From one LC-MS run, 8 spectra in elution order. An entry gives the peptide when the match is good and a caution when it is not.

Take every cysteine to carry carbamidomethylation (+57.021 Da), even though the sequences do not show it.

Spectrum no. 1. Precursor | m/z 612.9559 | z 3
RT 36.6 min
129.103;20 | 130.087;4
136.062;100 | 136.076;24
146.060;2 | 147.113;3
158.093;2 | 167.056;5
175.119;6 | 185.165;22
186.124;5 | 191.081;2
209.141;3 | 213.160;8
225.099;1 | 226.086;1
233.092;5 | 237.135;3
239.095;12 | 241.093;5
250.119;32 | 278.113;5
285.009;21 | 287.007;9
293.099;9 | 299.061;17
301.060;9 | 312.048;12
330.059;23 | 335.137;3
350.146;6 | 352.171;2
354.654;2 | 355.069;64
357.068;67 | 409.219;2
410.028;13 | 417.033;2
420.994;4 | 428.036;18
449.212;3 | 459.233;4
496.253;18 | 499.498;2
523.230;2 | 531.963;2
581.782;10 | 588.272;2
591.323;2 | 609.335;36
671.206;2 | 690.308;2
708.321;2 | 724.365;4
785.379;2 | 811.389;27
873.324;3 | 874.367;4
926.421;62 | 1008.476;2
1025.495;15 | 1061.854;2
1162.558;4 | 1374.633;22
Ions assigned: 136.076 (Imm-Y) | 158.093 (y1-NH3) | 175.119 (y1) | 250.119 (a2) | 278.113 (b2) | 335.137 (b3) | 350.146 (internal PDH) | 409.219 (y3) | 449.212 (internal PDHV) | 496.253 (y4) | 581.782 (y10(2+)) | 591.323 (y5-H2O) | 609.335 (y5) | 724.365 (y6) | 811.389 (y7) | 926.421 (y8) | 1008.476 (y9-NH3) | 1025.495 (y9) | 1162.558 (y10) | 1374.633 (y12)
Top hit: NYGKPDHVDSDISFSR
How sure: 99%
Mass error: +1.1 ppm | Matched intensity: 36%

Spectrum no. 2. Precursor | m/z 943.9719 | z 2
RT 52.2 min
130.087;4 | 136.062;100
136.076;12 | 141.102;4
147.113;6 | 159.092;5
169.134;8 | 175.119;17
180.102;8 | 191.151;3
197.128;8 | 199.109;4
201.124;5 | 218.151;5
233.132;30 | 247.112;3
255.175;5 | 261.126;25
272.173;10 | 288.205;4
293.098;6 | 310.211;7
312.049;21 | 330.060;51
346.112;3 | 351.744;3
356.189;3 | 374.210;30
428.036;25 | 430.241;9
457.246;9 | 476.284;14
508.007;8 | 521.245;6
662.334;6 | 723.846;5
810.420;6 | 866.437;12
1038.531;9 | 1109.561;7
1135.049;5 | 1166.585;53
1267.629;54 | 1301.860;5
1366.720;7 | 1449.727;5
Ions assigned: 175.119 (y1) | 197.128 (b2-CH4SO) | 201.124 (internal VT) | 233.132 (a2) | 247.112 (internal M[Oxidation]V) | 261.126 (b2) | 310.211 (b3-CH4SO) | 374.210 (b3) | 457.246 (b4-CH4SO) | 476.284 (y4) | 521.245 (b4) | 662.334 (y6) | 866.437 (y8) | 1038.531 (y10) | 1109.561 (y11) | 1166.585 (y12) | 1267.629 (y13) | 1366.720 (y14) | 1449.727 (y15-CH4SO)
Top hit: M[Oxidation]IIM[Oxidation]VTGATAGFGESITR
How sure: 99%
Mass error: +0.8 ppm | Matched intensity: 48%

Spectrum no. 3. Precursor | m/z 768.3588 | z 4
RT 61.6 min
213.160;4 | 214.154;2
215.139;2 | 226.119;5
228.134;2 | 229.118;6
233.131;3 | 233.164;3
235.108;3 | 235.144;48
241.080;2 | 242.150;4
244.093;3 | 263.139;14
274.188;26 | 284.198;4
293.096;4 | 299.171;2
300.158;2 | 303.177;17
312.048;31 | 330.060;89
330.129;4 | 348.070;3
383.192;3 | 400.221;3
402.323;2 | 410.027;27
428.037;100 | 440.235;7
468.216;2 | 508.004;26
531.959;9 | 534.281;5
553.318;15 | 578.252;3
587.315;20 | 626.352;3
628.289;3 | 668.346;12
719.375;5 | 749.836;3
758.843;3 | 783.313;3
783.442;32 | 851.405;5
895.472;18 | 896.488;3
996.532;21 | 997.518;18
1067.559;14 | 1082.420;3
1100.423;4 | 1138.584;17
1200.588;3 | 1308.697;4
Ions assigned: 213.160 (b2) | 228.134 (internal GIG) | 242.150 (internal GLA) | 284.198 (internal IGL) | 303.177 (y2) | 330.129 (internal VDD) | 400.221 (internal ATQV) | 440.235 (y3) | 534.281 (y9(2+)) | 553.318 (y4) | 668.346 (y5) | 895.472 (y7) | 1067.559 (y9) | 1082.420 (b9-H2O) | 1100.423 (b9) | 1138.584 (y10) | 1308.697 (y12)
Top hit: IVDDM[Oxidation]FDTM[Oxidation]YAEEGIGLAATQVDIHQR
How sure: 90%
Mass error: +0.0 ppm | Matched intensity: 20%

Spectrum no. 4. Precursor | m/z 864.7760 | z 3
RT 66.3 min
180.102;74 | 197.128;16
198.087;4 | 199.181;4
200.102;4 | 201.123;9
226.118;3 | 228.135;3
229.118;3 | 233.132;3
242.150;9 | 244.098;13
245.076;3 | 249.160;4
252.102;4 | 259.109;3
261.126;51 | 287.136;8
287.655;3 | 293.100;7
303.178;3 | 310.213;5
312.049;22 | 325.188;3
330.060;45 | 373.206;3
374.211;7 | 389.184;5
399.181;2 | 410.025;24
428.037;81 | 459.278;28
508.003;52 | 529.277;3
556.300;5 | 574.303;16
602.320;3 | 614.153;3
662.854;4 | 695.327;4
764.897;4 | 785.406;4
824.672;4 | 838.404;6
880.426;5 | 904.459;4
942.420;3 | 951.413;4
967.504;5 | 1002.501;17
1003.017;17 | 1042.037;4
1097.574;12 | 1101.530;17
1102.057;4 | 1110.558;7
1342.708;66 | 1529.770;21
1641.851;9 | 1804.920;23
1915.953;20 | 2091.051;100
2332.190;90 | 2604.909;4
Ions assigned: 197.128 (b2-CH4SO) | 200.102 (internal AQ) | 201.123 (internal EV-CO) | 229.118 (internal EV) | 233.132 (a2) | 242.150 (internal LQ) | 245.076 (internal DE) | 261.126 (b2) | 287.136 (internal QSA) | 287.655 (y4(2+)) | 310.213 (b3-CH4SO) | 374.211 (b3) | 389.184 (internal M[Oxidation]LQ) | 459.278 (y3) | 556.300 (y4-H2O) | 574.303 (y4) | 662.854 (y12-H2O(2+)) | 764.897 (y14(2+)) | 1002.501 (y18(2+)) | 1097.574 (y10-NH3) | 1101.530 (y20-NH3(2+)) | 1342.708 (y12) | 1641.851 (y15) | 1804.920 (y16) | 1915.953 (y17-NH3) | 2091.051 (y19) | 2332.190 (y21)
Top hit: LM[Oxidation]LQSAQYIADEVGGVVLDDQRR
How sure: 90%
Mass error: +1.9 ppm | Matched intensity: 54%

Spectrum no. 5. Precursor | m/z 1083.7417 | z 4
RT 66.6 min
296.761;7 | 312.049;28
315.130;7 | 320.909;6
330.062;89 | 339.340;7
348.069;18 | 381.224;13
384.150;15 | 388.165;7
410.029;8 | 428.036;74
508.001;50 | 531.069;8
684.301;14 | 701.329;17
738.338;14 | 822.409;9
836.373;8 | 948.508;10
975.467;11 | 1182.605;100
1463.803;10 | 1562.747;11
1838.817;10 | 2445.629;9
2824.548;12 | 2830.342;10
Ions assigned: 315.130 (b3) | 381.224 (y3) | 388.165 (internal NCI) | 684.301 (b6-NH3) | 701.329 (b6) | 1182.605 (y10) | 1838.817 (y15)
Top hit: AENCILVDDSSAGAQSGIAAGMEVFYFCADPHNQPIDHPK
How sure: 60%
Lower-ranked matches: something unlisted, 40%

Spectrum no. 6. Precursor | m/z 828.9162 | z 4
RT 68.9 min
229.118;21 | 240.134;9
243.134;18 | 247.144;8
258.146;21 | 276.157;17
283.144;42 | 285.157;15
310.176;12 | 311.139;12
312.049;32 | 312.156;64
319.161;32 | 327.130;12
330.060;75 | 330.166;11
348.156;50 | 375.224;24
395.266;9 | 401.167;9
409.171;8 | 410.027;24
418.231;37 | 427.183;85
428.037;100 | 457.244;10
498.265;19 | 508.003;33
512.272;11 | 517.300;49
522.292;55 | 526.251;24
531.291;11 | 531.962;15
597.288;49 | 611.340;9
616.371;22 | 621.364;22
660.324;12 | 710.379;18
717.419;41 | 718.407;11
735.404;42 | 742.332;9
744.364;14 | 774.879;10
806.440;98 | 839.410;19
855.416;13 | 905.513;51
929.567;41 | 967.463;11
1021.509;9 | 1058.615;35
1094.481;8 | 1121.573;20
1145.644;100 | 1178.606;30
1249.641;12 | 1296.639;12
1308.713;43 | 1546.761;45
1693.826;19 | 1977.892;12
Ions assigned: 243.134 (b2) | 258.146 (y2-H2O) | 276.157 (y2) | 285.157 (internal VAN) | 312.156 (internal PVD) | 375.224 (y3) | 401.167 (internal DDVA) | 427.183 (internal PVDD) | 522.292 (y4) | 526.251 (internal PVDDV) | 597.288 (internal PVDDVA) | 621.364 (y5) | 735.404 (y6) | 806.440 (y7) | 839.410 (b8) | 905.513 (y8) | 1178.606 (y11) | 1249.641 (y12)
Top hit: EIPVDDVALEQITHNNFQAGSEVANVFVEK
How sure: 90%
Mass error: +1.4 ppm | Matched intensity: 36%

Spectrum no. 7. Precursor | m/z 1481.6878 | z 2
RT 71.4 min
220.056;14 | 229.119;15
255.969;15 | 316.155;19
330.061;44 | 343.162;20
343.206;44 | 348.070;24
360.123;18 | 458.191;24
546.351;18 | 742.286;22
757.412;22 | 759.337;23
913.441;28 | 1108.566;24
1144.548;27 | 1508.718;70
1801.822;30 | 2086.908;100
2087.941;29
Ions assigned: 229.119 (b2) | 343.162 (b3) | 343.206 (y3) | 458.191 (b4) | 759.337 (b7-H2O) | 1144.548 (b11-H2O) | 1508.718 (y13) | 1801.822 (b16-H2O)
Top hit: DLNDFATVNATYEAFFTEHNATFPAR
How sure: 60%
Lower-ranked matches: something unlisted, 40%

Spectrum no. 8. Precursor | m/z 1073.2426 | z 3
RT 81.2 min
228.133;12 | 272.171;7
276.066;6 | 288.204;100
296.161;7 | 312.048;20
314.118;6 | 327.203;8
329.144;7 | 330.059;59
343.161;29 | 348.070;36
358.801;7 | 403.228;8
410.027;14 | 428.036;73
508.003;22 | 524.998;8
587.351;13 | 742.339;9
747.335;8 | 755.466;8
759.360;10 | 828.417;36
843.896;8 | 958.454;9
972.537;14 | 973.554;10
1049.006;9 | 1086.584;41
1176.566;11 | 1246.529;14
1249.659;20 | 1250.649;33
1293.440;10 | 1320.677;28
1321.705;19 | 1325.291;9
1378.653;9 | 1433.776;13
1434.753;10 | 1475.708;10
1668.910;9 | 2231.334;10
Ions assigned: 228.133 (b2) | 288.204 (y2) | 327.203 (internal IVN) | 329.144 (internal NDV) | 343.161 (b3) | 403.228 (y3) | 587.351 (y5) | 742.339 (b7-NH3) | 759.360 (b7) | 972.537 (y9) | 1086.584 (y10) | 1249.659 (y11) | 1320.677 (y12) | 1433.776 (y13) | 1434.753 (b14-NH3)
Top hit: LNDVDTTPIIVNGVVYALAYNGNLTALDLR
How sure: 90%
Mass error: +0.9 ppm | Matched intensity: 40%

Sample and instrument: enzyme=trypsin.